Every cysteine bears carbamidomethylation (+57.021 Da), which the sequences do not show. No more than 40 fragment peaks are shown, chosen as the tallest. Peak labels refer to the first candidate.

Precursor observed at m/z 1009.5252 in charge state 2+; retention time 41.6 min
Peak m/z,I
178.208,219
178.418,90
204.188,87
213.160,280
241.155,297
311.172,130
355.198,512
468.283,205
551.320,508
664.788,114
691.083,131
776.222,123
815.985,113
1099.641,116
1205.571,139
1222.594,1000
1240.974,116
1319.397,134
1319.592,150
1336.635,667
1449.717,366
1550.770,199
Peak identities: 1222.594 is y12; 1336.635 is y13; 1449.717 is y14; 1550.770 is y15; 241.155 is b2; 355.198 is b3; 468.283 is b4; 1205.571 is y12-17; 551.320 is b5-18; 213.160 is a2
Candidates:
#1 (+26)-TLNLTINPSTSSATETVSR: very low, 35%
Observed mass: 2017.036 Da

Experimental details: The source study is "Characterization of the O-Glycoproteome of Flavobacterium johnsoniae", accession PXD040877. Organism(s): Flavobacterium johnsoniae UW101. Recorded for this sample: strain: UW101; extract: SDS-PAGE gel bands, trypsin digest. The peptides result from digestion with trypsin. Acquisition instrument: Orbitrap Fusion Lumos.